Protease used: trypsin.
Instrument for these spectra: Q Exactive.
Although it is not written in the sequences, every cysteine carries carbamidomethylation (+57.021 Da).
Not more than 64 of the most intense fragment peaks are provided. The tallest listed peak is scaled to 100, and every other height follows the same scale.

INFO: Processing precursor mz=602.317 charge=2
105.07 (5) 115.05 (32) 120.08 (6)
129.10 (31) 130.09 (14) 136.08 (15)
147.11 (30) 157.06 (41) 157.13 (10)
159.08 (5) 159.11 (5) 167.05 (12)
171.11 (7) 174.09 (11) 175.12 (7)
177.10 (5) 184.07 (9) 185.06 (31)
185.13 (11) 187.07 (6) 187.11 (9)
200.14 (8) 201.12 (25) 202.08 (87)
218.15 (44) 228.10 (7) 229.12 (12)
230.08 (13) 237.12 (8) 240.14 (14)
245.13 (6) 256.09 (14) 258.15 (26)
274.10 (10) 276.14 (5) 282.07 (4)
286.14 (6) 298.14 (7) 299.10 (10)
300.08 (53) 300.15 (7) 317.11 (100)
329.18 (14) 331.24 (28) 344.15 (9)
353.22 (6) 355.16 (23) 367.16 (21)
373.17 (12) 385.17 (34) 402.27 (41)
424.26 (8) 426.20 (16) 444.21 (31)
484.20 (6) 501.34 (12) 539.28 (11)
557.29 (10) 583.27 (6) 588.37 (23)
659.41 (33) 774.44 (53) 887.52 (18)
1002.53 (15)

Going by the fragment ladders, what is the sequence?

The precursor ion at m/z 602.317 carries charge 2+, so its neutral mass is 1202.619 Da.

Take water plus a proton (19.018) as the start and read the y series from the C-terminus:
y1 147.11: +128.09 = K
y2 218.15: +71.04 = A
y3 331.24: +113.09 = L/I
y4 402.27: +71.03 = A
y5 501.34: +99.07 = V
y6 588.37: +87.03 = S
y7 659.41: +71.04 = A
y8 774.44: +115.03 = D
y9 887.52: +113.08 = L/I
Final y -> MH+: 316.11 = unidentified residues

With a proton (1.007) as the starting point, the b ladder from the N-terminus reads:
b2 202.08: +201.07 = a gap that could be N + S
b3 317.11: +115.03 = D

These singly charged ions give only part of the sequence: {201.07}DLDASVALAK. Leu and Ile weigh the same, so both are written L.

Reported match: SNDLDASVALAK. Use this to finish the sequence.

Gap 201.07 -> SN (201.075)
Its calculated mass is 1202.614 Da, and the precursor gives 1202.619.

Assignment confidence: high, 99%
What each peak is: 129.10 is y(1)-H2O, 130.09 is y(1)-NH3, 147.11 is y(1), 157.13 is AL-CO internal, 159.08 is AS internal, 159.11 is SV-CO internal, 171.11 is VA internal, 174.09 is a(2), 184.07 is b(2)-H2O, 185.06 is b(2)-NH3, 185.13 is AL internal, 187.07 is DA internal, 187.11 is SV internal, 200.14 is y(2)-H2O, 201.12 is y(2)-NH3, 202.08 is b(2), 218.15 is y(2), 229.12 is DL internal, 230.08 is ND internal, 240.14 is ASV-H2O internal, 256.09 is DAS-H2O internal, 258.15 is ASV internal, 274.10 is DAS internal, 299.10 is b(3)-H2O, 300.08 is b(3)-NH3, 300.15 is LDA internal, 317.11 is b(3), 329.18 is ASVA internal, 331.24 is y(3), 344.15 is DLD internal, 373.17 is DASV internal, 402.27 is y(4), 501.34 is y(5), 588.37 is y(6), 659.41 is y(7), 774.44 is y(8), 887.52 is y(9)